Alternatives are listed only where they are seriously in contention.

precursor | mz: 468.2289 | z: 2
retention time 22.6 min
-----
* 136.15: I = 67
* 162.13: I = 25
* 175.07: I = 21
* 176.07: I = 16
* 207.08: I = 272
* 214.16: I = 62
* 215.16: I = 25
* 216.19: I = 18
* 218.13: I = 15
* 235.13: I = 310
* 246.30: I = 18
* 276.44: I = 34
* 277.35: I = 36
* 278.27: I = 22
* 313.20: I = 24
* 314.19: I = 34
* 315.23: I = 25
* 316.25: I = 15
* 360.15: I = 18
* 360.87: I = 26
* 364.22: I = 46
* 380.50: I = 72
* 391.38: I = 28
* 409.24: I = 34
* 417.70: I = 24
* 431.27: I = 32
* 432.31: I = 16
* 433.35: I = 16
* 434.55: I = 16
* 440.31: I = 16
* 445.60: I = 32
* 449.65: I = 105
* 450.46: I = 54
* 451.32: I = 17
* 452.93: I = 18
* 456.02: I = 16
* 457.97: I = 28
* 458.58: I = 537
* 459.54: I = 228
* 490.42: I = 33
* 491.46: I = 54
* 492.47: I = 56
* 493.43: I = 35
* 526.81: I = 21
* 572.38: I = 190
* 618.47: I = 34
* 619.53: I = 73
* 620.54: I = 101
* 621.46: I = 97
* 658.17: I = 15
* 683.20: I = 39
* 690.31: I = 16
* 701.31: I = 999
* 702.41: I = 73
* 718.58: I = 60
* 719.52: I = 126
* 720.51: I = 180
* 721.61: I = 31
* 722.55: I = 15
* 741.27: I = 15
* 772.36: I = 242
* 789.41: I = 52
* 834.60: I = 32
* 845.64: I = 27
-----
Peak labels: 207.08 a2; 235.13 b2; 364.22 b3; 409.24 y3; 572.38 y4; 690.31 b5; 701.31 y5; 702.41 y5 M+1; 772.36 y6; 789.41 b6
Sequence: YAEYYVK, 99%
Elemental formula: C46H62N8O13
Monoisotopic mass: 934.4436 Da
Error: -0.4 ppm
Residues whose order the peaks leave open: none

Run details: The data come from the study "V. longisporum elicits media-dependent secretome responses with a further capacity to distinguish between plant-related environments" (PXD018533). Organism of origin: Verticillium longisporum. Supernatant proteins precipitated with TCA/acetone, separated by 12% SDS-PAGE, lanes cut into ten slices, in-gel trypsin digestion; C18 PepMap nano-LC with LTQ Velos Pro MS/MS; Proteome Discoverer Sequest/Mascot search, spectral counting. Experimental condition: strain: Vl43; material: culture supernatant (exoproteome); medium: simulated xylem medium; time: 4 days in test medium after 4 days pre-culture. Digestion: trypsin. Instrument: LTQ Orbitrap Velos; fragmentation: CID. Low-resolution MS/MS; allow 0.5 m/z on fragment masses.